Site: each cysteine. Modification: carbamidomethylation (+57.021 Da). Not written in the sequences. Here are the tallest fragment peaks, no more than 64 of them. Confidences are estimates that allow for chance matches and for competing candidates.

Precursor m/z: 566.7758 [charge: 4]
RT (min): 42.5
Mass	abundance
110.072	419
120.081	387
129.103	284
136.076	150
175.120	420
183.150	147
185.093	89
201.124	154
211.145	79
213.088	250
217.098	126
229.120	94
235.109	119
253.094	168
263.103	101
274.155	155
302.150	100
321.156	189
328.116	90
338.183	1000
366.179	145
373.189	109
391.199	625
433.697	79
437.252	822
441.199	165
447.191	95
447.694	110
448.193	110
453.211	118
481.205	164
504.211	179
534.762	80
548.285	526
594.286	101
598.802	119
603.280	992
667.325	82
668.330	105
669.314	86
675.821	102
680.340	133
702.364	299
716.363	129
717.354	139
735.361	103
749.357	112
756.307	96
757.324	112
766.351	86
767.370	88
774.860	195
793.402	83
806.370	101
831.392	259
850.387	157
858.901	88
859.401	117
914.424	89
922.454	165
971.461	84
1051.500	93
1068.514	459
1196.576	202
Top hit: KFDPDLDLDHPGFSDQVYR - 99%
Elemental formula: C102H146N26O33 | Calculated mass: 2263.0546 Da | Share of listed intensity explained: 76% | Bonds covered: 13 of 18 | Protein's organism: Homo sapiens | Residues whose order the peaks leave open: K1-D3, P4-D5, L8-H10
Fragment annotation:
338.183	y2
603.280	b5
437.252	y3
391.199	b3
548.285	y4-NH3
1068.514	y9
175.120	y1
110.072	immonium H
120.081	immonium F
831.392	b7
213.088	internal DP
774.860	y13++
321.156	y2-NH3
504.211	internal PGFSD
253.094	internal DH
441.199	internal DPDL
481.205	internal DLDH
850.387	b15++
201.124	internal DL-CO
136.076	immonium Y
366.179	internal LDH
717.354	y12++
680.340	y5
716.363	b6
217.098	internal FS-H2O
235.109	internal FS
749.357	b13++
373.189	b3-H2O
675.821	b12++
594.286	y10-H2O++
263.103	internal FD
302.150	internal PGF
229.120	internal DL
328.116	internal DPD
185.093	internal DP-CO
767.370	y6
669.314	internal PDLDLD
766.351	y13-NH3++
971.461	y8
534.762	y9++

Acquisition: Species: Homo sapiens. Tandem mass spectra were obtained by HCD.